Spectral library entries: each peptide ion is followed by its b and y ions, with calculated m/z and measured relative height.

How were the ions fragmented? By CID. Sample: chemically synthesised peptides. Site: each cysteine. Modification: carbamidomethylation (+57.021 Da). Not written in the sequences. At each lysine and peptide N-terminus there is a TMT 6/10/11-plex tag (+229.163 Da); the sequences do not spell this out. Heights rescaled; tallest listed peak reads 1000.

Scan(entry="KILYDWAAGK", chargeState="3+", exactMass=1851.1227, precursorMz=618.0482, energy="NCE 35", peakList=[(546.347, 1000, "b5^2"), (674.905, 370, "b7^2"), (504.334, 210, "y3"), (761.451, 200, "y5"), (710.424, 190, "b8^2"), (639.387, 160, "b6^2"), (433.297, 140, "y2"), (575.371, 130, "y4"), (488.833, 70, "b4^2"), (407.302, 60, "b3^2"), (576.816, 50, "y8^2"), (350.760, 30, "b2^2"), (376.276, 30, "y1"), (876.478, 30, "y6"), (294.218, 20, "b1^2"), (738.934, 20, "b9^2"), (520.274, 10, "y7^2"), (1039.541, 10, "y7"), (1091.687, 10, "b5")])

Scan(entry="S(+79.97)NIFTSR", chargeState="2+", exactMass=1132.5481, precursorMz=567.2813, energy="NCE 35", peakList=[(510.267, 1000, "y4"), (624.296, 700, "b3"), (737.394, 420, "y6"), (511.211, 350, "b2"), (363.199, 330, "y3"), (771.364, 290, "b4"), (397.169, 250, "b1"), (262.151, 120, "y2"), (623.351, 120, "y5"), (175.119, 90, "y1"), (872.412, 30, "b5"), (369.201, 20, "y6^2"), (959.444, 20, "b6")])

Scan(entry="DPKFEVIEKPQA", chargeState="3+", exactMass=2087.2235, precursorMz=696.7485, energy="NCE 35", peakList=[(872.524, 1000, "y11^2"), (538.313, 350, "b5^2"), (887.540, 300, "b9^2"), (345.197, 260, "b1"), (644.389, 210, "b7^2"), (587.847, 180, "b6^2"), (672.424, 150, "y4"), (708.911, 150, "b8^2"), (801.467, 130, "y5"), (914.551, 90, "y6"), (1013.619, 80, "y7"), (473.792, 70, "b4^2"), (315.166, 60, "y3"), (645.369, 40, "y9^2"), (400.258, 20, "b3^2"), (1142.662, 20, "y8"), (1289.730, 20, "y9"), (799.508, 10, "b3"), (823.998, 10, "y10^2"), (1174.687, 10, "b6"), (1416.814, 10, "b8")])

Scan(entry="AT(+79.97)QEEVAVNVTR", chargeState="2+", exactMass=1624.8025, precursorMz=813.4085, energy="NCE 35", peakList=[(1144.596, 1000, "y10"), (758.452, 280, "y7"), (887.495, 280, "y8"), (659.383, 250, "y6"), (489.278, 230, "y4"), (1016.537, 220, "y9"), (739.323, 170, "b4"), (868.365, 170, "b5"), (1137.539, 170, "b8"), (967.434, 140, "b6"), (1038.471, 130, "b7"), (301.207, 80, "b1"), (482.221, 80, "b2"), (588.346, 60, "y5"), (1251.582, 60, "b9"), (572.801, 40, "y10^2"), (375.235, 30, "y3"), (610.280, 30, "b3"), (276.167, 20, "y2"), (1325.610, 20, "y11"), (1350.650, 20, "b10"), (1451.698, 20, "b11")])